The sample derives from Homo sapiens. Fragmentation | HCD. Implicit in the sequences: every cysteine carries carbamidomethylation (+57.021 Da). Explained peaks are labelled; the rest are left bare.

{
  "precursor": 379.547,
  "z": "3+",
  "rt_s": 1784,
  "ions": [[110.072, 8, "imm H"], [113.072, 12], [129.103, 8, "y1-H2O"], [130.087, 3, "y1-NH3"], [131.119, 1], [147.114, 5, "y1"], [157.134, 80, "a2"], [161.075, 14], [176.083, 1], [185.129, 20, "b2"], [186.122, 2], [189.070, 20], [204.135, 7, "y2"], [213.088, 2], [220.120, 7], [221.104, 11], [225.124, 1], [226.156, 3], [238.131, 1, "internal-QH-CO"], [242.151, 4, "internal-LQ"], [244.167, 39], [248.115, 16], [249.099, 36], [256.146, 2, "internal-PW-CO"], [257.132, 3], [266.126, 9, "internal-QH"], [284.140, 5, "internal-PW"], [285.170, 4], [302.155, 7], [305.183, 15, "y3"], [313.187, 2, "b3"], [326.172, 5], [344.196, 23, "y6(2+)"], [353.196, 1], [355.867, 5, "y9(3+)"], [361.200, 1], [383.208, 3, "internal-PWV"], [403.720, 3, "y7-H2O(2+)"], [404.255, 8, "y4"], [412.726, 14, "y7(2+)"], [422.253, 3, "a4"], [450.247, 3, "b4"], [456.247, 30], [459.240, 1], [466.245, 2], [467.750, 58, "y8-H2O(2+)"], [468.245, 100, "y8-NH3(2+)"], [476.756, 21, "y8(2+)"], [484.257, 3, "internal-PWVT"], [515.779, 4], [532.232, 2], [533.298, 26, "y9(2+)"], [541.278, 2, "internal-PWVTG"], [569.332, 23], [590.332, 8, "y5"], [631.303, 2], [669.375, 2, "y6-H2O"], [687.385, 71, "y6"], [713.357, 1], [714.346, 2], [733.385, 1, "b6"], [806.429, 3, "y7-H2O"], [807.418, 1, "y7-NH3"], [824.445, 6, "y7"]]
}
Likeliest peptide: ALQHPWVTGK
Posterior probability: 99%
Other candidates: -
PTMs: none | Molecular formula: C53H81N15O13 | Explained intensity: 68% | Backbone bonds with an ion: 9 of 9 | Organism: Homo sapiens | Residues whose order the peaks leave open: none